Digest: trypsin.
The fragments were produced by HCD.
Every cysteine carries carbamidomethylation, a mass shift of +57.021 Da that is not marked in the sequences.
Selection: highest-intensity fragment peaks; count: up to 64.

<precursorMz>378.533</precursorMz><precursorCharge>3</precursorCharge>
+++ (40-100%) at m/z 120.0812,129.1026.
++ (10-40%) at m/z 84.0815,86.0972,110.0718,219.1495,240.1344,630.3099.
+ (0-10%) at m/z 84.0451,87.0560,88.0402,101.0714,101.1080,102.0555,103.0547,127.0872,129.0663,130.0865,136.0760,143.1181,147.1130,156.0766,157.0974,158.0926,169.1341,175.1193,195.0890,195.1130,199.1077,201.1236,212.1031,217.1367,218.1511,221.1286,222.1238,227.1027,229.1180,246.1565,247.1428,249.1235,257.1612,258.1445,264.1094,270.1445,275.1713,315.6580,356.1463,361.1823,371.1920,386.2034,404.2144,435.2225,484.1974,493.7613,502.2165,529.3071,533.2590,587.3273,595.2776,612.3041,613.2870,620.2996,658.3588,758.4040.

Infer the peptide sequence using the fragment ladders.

The precursor has m/z 378.533 and charge 3+, which gives a neutral mass of 1132.577 Da.

Stepping through the y ions from the C-terminus, beginning from water plus a proton (19.018):
y1 147.1130: +128.0952 = K
y2 275.1713: +128.0583 = Q
y3 404.2144: +129.0431 = E
y4 533.2590: +129.0446 = E
y5 630.3099: +97.0509 = P
y6 758.4040: +128.0941 = K
Remainder from the last y ion to MH+: 375.18 = a gap, left open

Putting the steps together: (375.18 Da)KPEEQK. This is not a full sequence.

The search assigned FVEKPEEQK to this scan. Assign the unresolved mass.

Gap 375.18 -> FVE (375.179)
The whole peptide comes to 1132.576 Da, against 1132.577 measured.

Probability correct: 99%
Fragment annotation: 84.05 immonium E-18 | 84.08 immonium K-17 | 101.07 immonium Q | 101.11 immonium K | 102.06 immonium E | 120.08 immonium F | 129.10 y1-18 | 130.09 y1-17 | 147.11 y1 | 199.11 int. PE-28 | 201.12 int. VE-28 | 219.15 a2 | 227.10 int. PE | 229.12 int. VE | 247.14 b2 | 257.16 y2-18 | 258.14 y2-17 | 275.17 y2 | 315.66 y5(2+) | 356.15 int. PEE | 371.19 y6-17(2+) | 386.20 y3-18 | 404.21 y3 | 435.22 y7-18(2+) | 493.76 y8(2+) | 533.26 y4 | 612.30 y5-18 | 613.29 y5-17 | 630.31 y5 | 758.40 y6